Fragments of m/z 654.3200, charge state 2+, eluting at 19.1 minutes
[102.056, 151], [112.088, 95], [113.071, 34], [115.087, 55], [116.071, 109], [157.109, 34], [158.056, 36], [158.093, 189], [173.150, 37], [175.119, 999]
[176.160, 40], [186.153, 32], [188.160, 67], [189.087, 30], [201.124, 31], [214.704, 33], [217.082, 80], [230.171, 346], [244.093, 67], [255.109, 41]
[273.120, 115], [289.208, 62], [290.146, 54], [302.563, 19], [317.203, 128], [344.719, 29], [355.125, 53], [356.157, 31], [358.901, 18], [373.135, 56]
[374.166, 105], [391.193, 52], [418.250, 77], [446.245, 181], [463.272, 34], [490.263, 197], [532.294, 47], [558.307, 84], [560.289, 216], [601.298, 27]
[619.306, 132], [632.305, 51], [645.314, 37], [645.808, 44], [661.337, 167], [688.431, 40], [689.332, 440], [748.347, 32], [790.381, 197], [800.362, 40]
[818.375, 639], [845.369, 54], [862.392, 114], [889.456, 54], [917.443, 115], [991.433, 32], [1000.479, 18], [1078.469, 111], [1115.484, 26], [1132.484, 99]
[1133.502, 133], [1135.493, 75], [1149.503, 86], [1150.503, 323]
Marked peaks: 175.119 (y1), 818.375 (b5), 689.332 (b4), 230.171 (whole tag), 560.289 (b3), 790.381 (a5), 490.263 (y4), 158.093 (y1-NH3), 446.245 (b2), 661.337 (a4), 102.056 (immonium E), 619.306 (y5), 317.203 (b1), 917.443 (b6), 273.120 (y2-NH3), 862.392 (y7), 374.166 (y3-NH3), 112.088 (immonium R-NH3), 217.082 (TD internal), 418.250 (a2), 244.093 (EN internal), 289.208 (a1), 373.135 (ENE internal), 290.146 (y2), 845.369 (y7-NH3), 355.125 (ENE-H2O internal), 391.193 (y3), 532.294 (a3), 645.808 (p-NH3^2), 800.362 (b5-H2O), 645.314 (p-H2O^2), 157.109 (y1-H2O), 748.347 (y6), 991.433 (y8), 201.124 (VT internal), 189.087 (TD-CO internal), 601.298 (y5-H2O), 1000.479 (b7-H2O)
First choice: [TMT6plex]-SENEEVTDR
Chance of being right: 0.99
PTMs: a TMT 6/10/11-plex tag on the N-terminus; Calculated mass: 1306.6204 Da; Error: +3.9 ppm; Share of listed intensity explained: 76%; Bonds covered: 8 of 8; Protein: Sarcoplasmic/endoplasmic reticulum calcium ATPase 1 (Atp2a1, Q8R429); Position in protein: 643-651; Species: Mus musculus; Precursor neutral mass: 1306.625 Da; Peptide ends: one end was not made by the enzyme

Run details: The sample is from Mus musculus. Experimental condition: material: skeletal muscle. Protease used: trypsin. The spectra were recorded on Q Exactive HF.